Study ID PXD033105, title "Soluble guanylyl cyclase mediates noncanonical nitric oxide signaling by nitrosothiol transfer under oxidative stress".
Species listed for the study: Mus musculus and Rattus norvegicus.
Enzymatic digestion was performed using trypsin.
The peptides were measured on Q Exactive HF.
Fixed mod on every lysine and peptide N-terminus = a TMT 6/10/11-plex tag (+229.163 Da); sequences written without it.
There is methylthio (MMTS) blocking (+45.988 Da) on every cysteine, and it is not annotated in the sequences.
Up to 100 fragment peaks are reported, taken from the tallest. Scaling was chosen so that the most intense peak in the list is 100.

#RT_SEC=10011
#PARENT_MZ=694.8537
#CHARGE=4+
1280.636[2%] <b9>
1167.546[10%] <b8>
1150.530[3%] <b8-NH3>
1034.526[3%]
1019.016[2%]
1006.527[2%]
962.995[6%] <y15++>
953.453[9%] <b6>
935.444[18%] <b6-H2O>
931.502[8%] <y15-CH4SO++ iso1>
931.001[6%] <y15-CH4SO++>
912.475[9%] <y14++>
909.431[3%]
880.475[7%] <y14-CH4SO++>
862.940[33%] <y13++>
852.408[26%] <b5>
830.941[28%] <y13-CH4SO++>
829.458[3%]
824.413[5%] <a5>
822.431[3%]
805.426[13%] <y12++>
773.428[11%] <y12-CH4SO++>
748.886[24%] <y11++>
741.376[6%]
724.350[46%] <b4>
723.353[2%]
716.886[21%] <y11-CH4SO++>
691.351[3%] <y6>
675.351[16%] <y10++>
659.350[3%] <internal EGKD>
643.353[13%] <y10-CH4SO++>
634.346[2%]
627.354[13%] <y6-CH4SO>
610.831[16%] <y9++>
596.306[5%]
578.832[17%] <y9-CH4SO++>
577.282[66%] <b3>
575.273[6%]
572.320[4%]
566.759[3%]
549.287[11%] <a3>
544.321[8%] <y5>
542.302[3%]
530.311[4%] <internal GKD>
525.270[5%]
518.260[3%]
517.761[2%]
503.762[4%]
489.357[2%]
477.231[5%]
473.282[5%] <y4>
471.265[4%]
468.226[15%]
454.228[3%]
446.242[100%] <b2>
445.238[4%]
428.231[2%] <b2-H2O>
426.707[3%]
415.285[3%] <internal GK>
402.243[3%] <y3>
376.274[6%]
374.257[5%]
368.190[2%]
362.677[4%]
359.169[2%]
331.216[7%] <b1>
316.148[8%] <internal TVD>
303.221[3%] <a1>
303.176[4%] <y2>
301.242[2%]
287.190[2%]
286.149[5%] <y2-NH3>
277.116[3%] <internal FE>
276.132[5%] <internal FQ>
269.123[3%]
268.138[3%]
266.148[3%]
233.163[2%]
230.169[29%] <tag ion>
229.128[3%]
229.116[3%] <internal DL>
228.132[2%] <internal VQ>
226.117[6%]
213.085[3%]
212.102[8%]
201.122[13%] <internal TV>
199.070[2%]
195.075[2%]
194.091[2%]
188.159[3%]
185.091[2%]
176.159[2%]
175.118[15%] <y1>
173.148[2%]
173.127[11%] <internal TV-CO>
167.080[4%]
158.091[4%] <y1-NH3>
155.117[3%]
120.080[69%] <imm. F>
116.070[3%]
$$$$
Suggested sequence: TDMFQTVDLFEGKDM(ox)AAVQR (prob. 0.98)
Precursor error: -4.3 ppm; Explained intensity: 81%; Precursor neutral mass: 2775.386 Da; Order not shown by the fragments: G12-D14